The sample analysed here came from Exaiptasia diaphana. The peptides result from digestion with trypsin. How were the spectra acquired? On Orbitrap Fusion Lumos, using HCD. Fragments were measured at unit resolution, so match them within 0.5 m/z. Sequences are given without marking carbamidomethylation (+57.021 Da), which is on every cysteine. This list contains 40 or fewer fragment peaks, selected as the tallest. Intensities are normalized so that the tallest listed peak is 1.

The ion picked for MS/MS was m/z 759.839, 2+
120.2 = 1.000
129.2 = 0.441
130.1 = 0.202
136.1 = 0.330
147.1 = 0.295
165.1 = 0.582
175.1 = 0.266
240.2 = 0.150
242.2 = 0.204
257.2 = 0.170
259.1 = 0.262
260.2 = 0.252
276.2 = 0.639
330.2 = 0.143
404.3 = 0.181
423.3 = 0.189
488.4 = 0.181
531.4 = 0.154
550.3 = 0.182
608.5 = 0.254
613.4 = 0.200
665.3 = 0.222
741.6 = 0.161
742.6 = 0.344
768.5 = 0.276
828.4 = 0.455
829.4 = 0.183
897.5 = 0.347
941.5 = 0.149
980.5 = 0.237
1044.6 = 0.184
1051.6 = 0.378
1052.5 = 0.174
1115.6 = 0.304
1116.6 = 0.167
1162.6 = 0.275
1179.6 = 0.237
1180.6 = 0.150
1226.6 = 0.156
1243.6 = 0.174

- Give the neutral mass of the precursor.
  The expression (m/z − 1.00728) × 2 evaluates to 1517.663 Da.

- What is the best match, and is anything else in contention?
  {"FQQAM(ox)ECGGAYLK": "99%"}

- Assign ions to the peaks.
  129.2 y1-H2O
136.1 imm Y
147.1 y1
242.2 y2-H2O
259.1 b2-NH3
276.2 b2
404.3 b3
423.3 y3
608.5 y6
613.4 y11-H2O^2
768.5 y7
897.5 y8
1044.6 y9
1115.6 y10
1116.6 y10 M+1
1226.6 y11-NH3
1243.6 y11

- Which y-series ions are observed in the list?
  y1, y3, y6, y7, y8, y9, y10 and y11.